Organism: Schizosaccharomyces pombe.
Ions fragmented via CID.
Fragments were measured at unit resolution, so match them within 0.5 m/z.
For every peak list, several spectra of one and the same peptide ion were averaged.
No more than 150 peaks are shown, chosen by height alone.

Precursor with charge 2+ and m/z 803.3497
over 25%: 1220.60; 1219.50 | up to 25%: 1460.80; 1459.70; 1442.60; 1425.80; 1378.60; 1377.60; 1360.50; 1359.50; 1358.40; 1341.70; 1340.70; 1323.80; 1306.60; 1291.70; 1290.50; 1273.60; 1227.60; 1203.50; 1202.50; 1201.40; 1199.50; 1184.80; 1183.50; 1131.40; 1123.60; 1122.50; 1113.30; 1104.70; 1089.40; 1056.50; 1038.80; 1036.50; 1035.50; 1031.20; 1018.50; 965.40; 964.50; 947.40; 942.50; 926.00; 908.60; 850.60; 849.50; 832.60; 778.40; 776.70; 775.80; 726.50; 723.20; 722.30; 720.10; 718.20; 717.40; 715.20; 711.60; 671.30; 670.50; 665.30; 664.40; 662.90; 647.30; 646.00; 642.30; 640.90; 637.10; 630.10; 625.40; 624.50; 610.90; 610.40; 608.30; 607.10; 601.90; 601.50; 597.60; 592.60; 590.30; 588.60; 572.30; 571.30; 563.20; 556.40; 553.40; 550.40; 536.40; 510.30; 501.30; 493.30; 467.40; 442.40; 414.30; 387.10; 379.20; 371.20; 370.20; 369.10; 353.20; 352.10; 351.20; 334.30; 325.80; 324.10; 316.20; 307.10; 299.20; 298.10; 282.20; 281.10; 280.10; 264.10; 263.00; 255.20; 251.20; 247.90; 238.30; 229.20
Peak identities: 298.10 = b(3)-H2O; 369.10 = b(4)-H2O; 387.10 = b(4); 550.40 = y(5); 601.50 = y(12)-H2O^2; 610.40 = y(12)^2; 646.00 = y(13)^2; 664.40 = y(6); 665.30 = y(6) iso1; 778.40 = y(7); 849.50 = y(8); 850.60 = y(8) iso1; 964.50 = y(9); 965.40 = y(9) iso1; 1035.50 = y(10); 1036.50 = y(10) iso1; 1122.50 = y(11); 1123.60 = y(11) iso1; 1202.50 = y(12)-NH3; 1203.50 = y(12)-NH3 iso1; 1219.50 = y(12); 1220.60 = y(12) iso1; 1290.50 = y(13); 1291.70 = y(13) iso1; 1377.60 = y(14); 1378.60 = y(14) iso1
Leading candidate: NNSAPSADANNGNMTK, 0.99
Mods: none; Chemical formula: C61H100N22O27S; Calculated monoisotopic mass: 1604.6849 Da; Intensity explained: 71%; Bond coverage: 10 of 15; Source protein: Uncharacterized protein C428.10 (SPBC428.10, O94358); Location: 335-350; Species: Schizosaccharomyces pombe; Residues whose order the peaks leave open: G12-K16